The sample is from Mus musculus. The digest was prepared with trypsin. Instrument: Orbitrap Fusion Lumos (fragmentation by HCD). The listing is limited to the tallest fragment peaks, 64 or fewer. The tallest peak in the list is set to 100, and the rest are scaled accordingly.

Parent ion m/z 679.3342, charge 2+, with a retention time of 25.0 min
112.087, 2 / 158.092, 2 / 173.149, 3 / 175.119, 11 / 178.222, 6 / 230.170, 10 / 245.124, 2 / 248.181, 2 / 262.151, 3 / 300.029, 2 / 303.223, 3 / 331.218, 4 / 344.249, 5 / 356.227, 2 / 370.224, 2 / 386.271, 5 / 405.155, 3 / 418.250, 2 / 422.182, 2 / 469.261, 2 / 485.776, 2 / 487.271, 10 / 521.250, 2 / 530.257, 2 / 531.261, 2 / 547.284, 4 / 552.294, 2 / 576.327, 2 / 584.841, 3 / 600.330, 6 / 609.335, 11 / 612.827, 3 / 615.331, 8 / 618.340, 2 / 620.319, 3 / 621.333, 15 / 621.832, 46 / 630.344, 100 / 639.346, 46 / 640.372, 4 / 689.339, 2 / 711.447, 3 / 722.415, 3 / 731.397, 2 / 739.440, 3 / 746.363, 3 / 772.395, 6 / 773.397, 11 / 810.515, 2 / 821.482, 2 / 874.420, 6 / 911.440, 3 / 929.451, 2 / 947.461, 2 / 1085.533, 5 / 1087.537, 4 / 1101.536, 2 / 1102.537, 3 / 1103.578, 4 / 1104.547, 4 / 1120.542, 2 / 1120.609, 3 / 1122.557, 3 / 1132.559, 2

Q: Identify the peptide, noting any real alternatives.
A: (tmt)-RQGS(ph)VVC(cam)SR (confidence 99%)

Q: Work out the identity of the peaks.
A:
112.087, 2 immonium R-NH3 / 158.092, 2 y1-NH3 / 173.149, 3 n/a / 175.119, 11 y1 / 178.222, 6 n/a / 230.170, 10 intact tag / 245.124, 2 y2-NH3 / 248.181, 2 n/a / 262.151, 3 y2 / 300.029, 2 n/a / 303.223, 3 n/a / 331.218, 4 n/a / 344.249, 5 n/a / 356.227, 2 n/a / 370.224, 2 b5-H3PO4^2+ / 386.271, 5 b1 / 405.155, 3 y3-NH3 / 418.250, 2 n/a / 422.182, 2 y3 / 469.261, 2 n/a / 485.776, 2 n/a / 487.271, 10 n/a / 521.250, 2 y4 / 530.257, 2 n/a / 531.261, 2 n/a / 547.284, 4 n/a / 552.294, 2 n/a / 576.327, 2 n/a / 584.841, 3 n/a / 600.330, 6 n/a / 609.335, 11 n/a / 612.827, 3 n/a / 615.331, 8 n/a / 618.340, 2 n/a / 620.319, 3 y5 / 621.333, 15 n/a / 621.832, 46 n/a / 630.344, 100 parent-H3PO4^2+ / 639.346, 46 n/a / 640.372, 4 b4-H3PO4 / 689.339, 2 y6-H3PO4 / 711.447, 3 n/a / 722.415, 3 n/a / 731.397, 2 n/a / 739.440, 3 b5-H3PO4 / 746.363, 3 y7-H3PO4 / 772.395, 6 n/a / 773.397, 11 n/a / 810.515, 2 n/a / 821.482, 2 n/a / 874.420, 6 y8-H3PO4 / 911.440, 3 n/a / 929.451, 2 n/a / 947.461, 2 n/a / 1085.533, 5 n/a / 1087.537, 4 n/a / 1101.536, 2 n/a / 1102.537, 3 n/a / 1103.578, 4 n/a / 1104.547, 4 n/a / 1120.542, 2 n/a / 1120.609, 3 n/a / 1122.557, 3 n/a / 1132.559, 2 n/a

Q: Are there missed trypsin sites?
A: The enzyme failed to cut after R1, giving a count of 1.